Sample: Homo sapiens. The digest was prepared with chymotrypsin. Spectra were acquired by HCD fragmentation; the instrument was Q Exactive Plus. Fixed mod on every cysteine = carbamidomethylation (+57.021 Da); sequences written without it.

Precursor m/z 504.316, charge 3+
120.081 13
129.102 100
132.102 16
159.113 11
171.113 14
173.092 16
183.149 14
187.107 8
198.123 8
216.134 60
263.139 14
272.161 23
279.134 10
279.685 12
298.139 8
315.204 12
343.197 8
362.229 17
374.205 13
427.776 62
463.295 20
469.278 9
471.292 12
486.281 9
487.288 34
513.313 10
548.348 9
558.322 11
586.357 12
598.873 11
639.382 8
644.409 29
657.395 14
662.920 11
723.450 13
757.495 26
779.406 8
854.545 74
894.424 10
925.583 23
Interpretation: VSKTAVAPIERVKL
Est. probability: 99%
Molecular formula: C68H123N19O19
Calculated monoisotopic mass: 1509.9243 Da
Share of listed intensity explained: 70%
Bond coverage: 10 of 13
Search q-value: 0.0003
Observed mass: 1509.926 Da
Specificity: one end was not made by the enzyme
Stretches of unproven order: E10-K13
Peaks accounted for:
120.081 13 unassigned
129.102 100 unassigned
132.102 16 y1+
159.113 11 a2+
171.113 14 internal-AV
173.092 16 internal-TA
183.149 14 unassigned
187.107 8 b2+
198.123 8 internal-SK-H2O
216.134 60 internal-SK
263.139 14 unassigned
272.161 23 internal-TAV
279.134 10 unassigned
279.685 12 unassigned
298.139 8 unassigned
315.204 12 b3+
343.197 8 internal-TAVA
362.229 17 unassigned
374.205 13 unassigned
427.776 62 y7++
463.295 20 y8++
469.278 9 b5-H2O+
471.292 12 y13+++
486.281 9 unassigned
487.288 34 b5+
513.313 10 internal-ERVK
548.348 9 y10++
558.322 11 unassigned
586.357 12 b6+
598.873 11 y11++
639.382 8 b7-H2O+
644.409 29 y5+
657.395 14 b7+
662.920 11 y12++
723.450 13 internal-PIERVK
757.495 26 y6+
779.406 8 unassigned
854.545 74 y7+
894.424 10 unassigned
925.583 23 y8+